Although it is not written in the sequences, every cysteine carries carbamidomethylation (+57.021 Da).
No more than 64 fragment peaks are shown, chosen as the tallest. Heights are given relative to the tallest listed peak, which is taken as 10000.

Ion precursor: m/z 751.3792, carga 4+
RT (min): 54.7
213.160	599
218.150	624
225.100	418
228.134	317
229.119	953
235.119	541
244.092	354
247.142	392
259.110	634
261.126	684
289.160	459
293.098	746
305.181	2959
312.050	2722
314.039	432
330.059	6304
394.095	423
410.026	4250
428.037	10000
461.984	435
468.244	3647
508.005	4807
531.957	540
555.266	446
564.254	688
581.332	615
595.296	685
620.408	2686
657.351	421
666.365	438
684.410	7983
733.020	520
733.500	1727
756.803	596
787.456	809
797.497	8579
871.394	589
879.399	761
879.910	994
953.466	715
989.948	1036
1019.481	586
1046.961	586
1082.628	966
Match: KPM(+15.99)VLVILDGYGYREDQQDNAIYSAK
How sure: probable
Competing matches: none in contention
Modifications: oxidation on M3 | Molecular formula: C133H208N34O43S | Explained intensity: 41% | Measured neutral mass: 3001.488 Da | Order not shown by the fragments: K1-V6, D9-G10, G12-A21, A25-K26
Peaks accounted for: 218.150 (y2+), 305.181 (y3+), 468.244 (y4+), 581.332 (y5+), 620.408 (b6-CH4SO+), 684.410 (b6+), 733.500 (b7-CH4SO+), 797.497 (b7+), 879.399 (y15++), 1046.961 (y18++), 1082.628 (b10+)

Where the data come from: Cleaved with trypsin.